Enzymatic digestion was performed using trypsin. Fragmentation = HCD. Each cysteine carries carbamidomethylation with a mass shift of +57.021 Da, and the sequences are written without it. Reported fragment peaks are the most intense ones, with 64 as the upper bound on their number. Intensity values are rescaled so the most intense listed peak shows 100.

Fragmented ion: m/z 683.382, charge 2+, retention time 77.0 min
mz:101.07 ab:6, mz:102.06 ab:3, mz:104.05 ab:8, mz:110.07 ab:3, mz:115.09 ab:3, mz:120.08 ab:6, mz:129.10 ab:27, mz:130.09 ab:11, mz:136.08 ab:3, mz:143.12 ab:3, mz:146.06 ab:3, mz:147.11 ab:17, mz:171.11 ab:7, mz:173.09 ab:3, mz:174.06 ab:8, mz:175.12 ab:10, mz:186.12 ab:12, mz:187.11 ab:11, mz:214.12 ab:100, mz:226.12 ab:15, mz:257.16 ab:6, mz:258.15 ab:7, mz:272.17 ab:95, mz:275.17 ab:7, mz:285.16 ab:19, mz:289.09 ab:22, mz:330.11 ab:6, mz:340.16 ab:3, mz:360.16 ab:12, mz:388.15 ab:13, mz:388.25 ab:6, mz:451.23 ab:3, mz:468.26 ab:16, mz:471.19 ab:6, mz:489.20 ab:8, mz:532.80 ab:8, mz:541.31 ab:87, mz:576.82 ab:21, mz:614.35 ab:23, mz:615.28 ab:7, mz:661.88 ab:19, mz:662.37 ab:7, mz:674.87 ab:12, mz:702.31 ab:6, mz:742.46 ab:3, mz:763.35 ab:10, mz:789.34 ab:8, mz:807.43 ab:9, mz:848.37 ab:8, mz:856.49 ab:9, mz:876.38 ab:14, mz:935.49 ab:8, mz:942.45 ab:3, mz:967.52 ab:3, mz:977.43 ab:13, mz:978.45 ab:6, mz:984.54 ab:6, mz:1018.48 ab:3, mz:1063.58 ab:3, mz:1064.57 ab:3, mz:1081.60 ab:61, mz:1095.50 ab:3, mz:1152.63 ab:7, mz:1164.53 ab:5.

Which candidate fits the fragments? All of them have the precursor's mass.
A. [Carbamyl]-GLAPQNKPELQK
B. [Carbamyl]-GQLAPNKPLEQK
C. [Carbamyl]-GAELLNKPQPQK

Pick A, [Carbamyl]-GLAPQNKPELQK. Count of matched b and y ions: 11 for A, 5 for B and 2 for C.

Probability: 99%
Interpreted peaks:
immonium Q 101.07
immonium E 102.06
y1-H2O 129.10
y1-NH3 130.09
y1 147.11
a2 186.12
b2 214.12
int. PQ 226.12
a3 257.16
y2-NH3 258.15
y2 275.17
b3 285.16
int. PQN 340.16
y3 388.25
int. PQNK 468.26
y9-NH3++ 532.80
y9++ 541.31
y10++ 576.82
y5 614.35
p-NH3++ 674.87
y7 856.49
y8-NH3 967.52
y9 1081.60
y10 1152.63